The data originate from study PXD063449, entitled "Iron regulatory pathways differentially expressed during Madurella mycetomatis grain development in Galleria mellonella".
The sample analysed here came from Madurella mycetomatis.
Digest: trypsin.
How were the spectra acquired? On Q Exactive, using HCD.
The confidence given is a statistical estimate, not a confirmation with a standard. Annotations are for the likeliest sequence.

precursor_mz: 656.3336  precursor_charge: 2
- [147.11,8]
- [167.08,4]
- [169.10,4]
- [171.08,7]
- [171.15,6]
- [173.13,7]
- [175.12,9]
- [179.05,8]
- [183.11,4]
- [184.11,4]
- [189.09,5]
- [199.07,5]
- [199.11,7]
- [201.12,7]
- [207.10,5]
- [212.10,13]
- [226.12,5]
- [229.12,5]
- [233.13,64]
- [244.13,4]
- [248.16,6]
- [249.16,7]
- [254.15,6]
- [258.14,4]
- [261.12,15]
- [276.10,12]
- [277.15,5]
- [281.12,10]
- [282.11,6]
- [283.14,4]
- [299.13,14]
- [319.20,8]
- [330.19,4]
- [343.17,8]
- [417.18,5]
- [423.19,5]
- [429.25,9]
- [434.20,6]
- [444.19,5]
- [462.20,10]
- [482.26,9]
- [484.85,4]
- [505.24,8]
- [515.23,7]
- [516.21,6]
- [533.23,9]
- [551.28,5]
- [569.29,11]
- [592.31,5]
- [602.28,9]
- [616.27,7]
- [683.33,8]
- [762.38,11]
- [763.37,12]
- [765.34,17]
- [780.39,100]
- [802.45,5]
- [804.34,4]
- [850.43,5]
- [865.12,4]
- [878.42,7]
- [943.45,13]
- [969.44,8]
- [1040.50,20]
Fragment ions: 147.11 y1+ +K | 248.16 y2+ +T | 319.20 y3+ +A | 482.26 y4+ +Y | 569.29 y5+ +S | 683.33 y6+ +N | 780.39 y7+ +P | 943.45 y8+ +Y | 1040.50 y9+ +P | 551.28 y5-H2O+ | 762.38 y7-H2O+ | 763.37 y7-NH3+ | 254.15 b3-H2O+ | 281.12 int. PNS-H2O | 299.13 int. PNS | 462.20 int. YPNS | 533.23 int. PNSYA
Suggested sequence: ASIPYPNSYATK
Estimated confidence: 0.99
Modified residues: none | Elemental formula: C60H90N14O19 | Theoretical neutral mass: 1310.6507 Da | Error: +1.5 ppm | Backbone bonds with an ion: 9 of 11 | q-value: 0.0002 | Protein's organism: Madurella mycetomatis | Termini: one end was not made by the enzyme